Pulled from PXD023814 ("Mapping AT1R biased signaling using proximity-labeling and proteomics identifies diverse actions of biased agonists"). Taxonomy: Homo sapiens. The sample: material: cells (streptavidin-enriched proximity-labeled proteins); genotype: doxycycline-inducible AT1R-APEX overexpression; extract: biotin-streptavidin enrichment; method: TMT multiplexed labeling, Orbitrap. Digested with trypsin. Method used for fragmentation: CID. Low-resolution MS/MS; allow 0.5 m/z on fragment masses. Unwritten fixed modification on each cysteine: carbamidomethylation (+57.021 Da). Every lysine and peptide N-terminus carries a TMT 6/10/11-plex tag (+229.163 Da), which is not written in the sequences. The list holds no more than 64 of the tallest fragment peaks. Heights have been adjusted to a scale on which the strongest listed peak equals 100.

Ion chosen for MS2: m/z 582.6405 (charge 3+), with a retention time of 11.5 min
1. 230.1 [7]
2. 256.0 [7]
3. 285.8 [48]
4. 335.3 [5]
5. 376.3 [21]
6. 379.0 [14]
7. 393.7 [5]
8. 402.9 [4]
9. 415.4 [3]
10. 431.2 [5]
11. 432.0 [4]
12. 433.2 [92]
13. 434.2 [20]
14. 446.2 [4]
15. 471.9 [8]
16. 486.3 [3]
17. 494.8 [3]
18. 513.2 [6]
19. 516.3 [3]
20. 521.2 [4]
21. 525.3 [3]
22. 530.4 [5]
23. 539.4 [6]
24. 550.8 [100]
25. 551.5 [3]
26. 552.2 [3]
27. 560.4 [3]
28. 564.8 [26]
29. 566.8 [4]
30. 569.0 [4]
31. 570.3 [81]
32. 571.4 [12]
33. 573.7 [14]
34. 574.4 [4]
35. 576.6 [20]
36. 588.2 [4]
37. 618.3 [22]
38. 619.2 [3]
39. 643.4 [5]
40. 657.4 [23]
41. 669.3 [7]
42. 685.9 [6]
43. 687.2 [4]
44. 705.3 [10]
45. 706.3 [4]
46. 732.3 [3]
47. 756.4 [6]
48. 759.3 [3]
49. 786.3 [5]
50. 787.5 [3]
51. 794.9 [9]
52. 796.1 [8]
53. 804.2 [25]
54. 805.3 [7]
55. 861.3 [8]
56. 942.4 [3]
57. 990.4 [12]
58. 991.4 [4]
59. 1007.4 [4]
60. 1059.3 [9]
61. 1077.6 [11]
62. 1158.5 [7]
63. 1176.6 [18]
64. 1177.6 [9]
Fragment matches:
- 285.8: y3(2+)
- 335.3: y4(2+)
- 376.3: y1
- 379.0: y5(2+)
- 431.2: b7(2+)
- 433.2: y2
- 434.2: y2 13C
- 446.2: b2
- 471.9: y7(2+)
- 521.2: y8(2+)
- 539.4: b9(2+)
- 564.8: y9(2+)
- 570.3: y3
- 571.4: y3 13C
- 576.6: parent-H2O(3+)
- 618.3: b4
- 619.2: b4 13C
- 657.4: b11(2+)
- 669.3: y4
- 685.9: b12(2+)
- 705.3: b5
- 756.4: y5
- 804.2: b6
- 805.3: b6 13C
- 861.3: b7
- 942.4: y7
- 990.4: b8
- 991.4: b8 13C
- 1059.3: b9-H2O
- 1077.6: b9
- 1158.5: b10-H2O
- 1176.6: b10
- 1177.6: b10 13C
Top candidate: SEGDSVGESVHGK 0.99
Formula: C67[13C]8H122N18[15N]2O27 | Precursor mass error: -0.0 ppm | Explained intensity: 70% | Bonds covered: 10 of 12 | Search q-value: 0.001 | Protein: Protein RER1 (RER1, O15258) | Residues: 2-14